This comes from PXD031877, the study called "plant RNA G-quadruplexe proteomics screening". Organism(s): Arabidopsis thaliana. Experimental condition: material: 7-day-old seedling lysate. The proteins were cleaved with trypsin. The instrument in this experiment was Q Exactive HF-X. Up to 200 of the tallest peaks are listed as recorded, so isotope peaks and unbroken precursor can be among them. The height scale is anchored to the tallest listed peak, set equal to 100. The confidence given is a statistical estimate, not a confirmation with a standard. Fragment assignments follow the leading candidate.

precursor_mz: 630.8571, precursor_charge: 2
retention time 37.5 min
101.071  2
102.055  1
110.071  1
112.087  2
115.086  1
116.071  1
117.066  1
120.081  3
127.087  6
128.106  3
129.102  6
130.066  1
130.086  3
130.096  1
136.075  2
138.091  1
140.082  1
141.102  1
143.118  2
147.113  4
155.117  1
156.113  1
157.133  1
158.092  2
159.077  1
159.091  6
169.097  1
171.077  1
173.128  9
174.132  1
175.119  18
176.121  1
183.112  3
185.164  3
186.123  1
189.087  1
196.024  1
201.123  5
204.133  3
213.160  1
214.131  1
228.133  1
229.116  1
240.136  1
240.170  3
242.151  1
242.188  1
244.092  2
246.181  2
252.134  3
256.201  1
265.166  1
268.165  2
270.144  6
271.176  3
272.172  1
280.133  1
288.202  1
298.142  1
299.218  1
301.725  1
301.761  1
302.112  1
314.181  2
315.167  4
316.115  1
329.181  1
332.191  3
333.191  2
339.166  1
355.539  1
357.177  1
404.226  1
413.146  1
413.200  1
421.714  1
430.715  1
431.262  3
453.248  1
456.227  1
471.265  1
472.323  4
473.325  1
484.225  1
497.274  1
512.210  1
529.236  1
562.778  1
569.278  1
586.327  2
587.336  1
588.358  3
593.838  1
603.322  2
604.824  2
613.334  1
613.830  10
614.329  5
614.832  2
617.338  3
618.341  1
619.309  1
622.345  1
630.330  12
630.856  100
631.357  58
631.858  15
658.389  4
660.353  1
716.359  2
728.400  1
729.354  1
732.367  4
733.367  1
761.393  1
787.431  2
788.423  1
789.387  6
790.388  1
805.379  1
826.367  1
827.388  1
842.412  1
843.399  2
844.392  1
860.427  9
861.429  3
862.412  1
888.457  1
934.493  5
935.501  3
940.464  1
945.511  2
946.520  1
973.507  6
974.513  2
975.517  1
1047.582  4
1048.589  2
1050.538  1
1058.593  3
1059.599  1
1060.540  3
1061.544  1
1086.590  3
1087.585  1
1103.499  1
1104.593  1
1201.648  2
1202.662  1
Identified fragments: 175.119 [y1] | 288.202 [y2] | 472.323 [y4] | 658.389 [y6] | 787.431 [y7] | 934.493 [y8] | 1047.582 [y9] | 214.131 [b1] | 603.322 [b4] | 660.353 [b5] | 789.387 [b6] | 860.427 [b7] | 430.715 [b7(2+)] | 973.507 [b8] | 1086.590 [b9] | 158.092 [y1-NH3] | 271.176 [y2-NH3] | 842.412 [b7-H2O] | 843.399 [b7-NH3] | 421.714 [b7-H2O(2+)] | 299.218 [a2] | 761.393 [a6] | 945.511 [a8] | 1058.593 [a9] | 622.345 [precursor-NH3(2+)] | 630.856 [precursor(2+)] | 316.115 [EGE internal] | 102.055 [imm. E] | 112.087 [imm. R-NH3] | 120.081 [imm. F] | 176.121 [y1 M+1] | 473.325 [y4 M+1] | 631.357 [precursor(2+) M+1] | 631.858 [precursor(2+) M+2] | 790.388 [b6 M+1] | 861.429 [b7 M+1] | 935.501 [y8 M+1] | 946.520 [a8 M+1] | 974.513 [b8 M+1] | 975.517 [b8 M+2] | 1048.589 [y9 M+1] | 1059.599 [a9 M+1] | 1087.585 [b9 M+1]
Top hit: [+57.0215]-RIFEGEALLR 0.75
Precursor neutral mass: 1259.700 Da